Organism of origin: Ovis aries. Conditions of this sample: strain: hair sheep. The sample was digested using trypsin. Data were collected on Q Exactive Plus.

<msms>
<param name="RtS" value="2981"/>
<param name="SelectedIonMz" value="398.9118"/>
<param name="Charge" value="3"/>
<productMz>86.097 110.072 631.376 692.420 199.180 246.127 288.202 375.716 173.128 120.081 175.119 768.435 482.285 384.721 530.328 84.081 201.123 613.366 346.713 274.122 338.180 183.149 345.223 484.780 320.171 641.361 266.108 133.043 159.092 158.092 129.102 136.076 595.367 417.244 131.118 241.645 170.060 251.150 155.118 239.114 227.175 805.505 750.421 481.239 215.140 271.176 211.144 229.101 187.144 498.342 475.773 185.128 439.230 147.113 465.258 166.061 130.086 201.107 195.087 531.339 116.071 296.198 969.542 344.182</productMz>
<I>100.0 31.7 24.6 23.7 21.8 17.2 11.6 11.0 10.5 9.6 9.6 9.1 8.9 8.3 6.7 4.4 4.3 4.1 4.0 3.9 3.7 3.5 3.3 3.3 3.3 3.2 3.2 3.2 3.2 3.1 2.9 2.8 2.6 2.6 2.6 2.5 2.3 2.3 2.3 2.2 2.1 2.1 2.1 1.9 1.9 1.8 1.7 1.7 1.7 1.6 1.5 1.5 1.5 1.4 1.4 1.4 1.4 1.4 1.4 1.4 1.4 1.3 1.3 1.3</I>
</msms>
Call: LISLHTLELR - 99%
Modified residues: none; Formula: C54H95N15O15; Monoisotopic mass: 1193.7132 Da; Mass error: +0.3 ppm; Backbone bonds with an ion: 7 of 9; Residues whose order the peaks leave open: S3-L4
Fragment annotation:
| m/z | ion |
|---|---|
| 86.097 | Imm-L/I |
| 110.072 | Imm-H |
| 158.092 | y1-NH3 |
| 173.128 | internal-IS-CO |
| 175.119 | y1 |
| 187.144 | internal-TL-CO |
| 199.180 | a2 |
| 201.123 | internal-IS |
| 215.140 | internal-TL |
| 227.175 | b2 |
| 239.114 | internal-HT |
| 251.150 | internal-LH |
| 271.176 | y2-NH3 |
| 288.202 | y2 |
| 296.198 | b3-H2O |
| 320.171 | internal-SLH-H2O |
| 338.180 | internal-SLH |
| 344.182 | internal-TLE |
| 375.716 | y6-H2O++ |
| 384.721 | y6++ |
| 417.244 | y3 |
| 439.230 | internal-SLHT |
| 475.773 | y8-H2O++ |
| 481.239 | internal-HTLE |
| 484.780 | y8++ |
| 530.328 | y4 |
| 613.366 | y5-H2O |
| 631.376 | y5 |
| 750.421 | y6-H2O |
| 768.435 | y6 |
Another precursor seems to contribute: LLC(+57.02)LPIHGIR, 3+, precursor 397.91. Ions: y3 345.223, y4 482.285, y5 595.367, y6 692.420, y7 805.505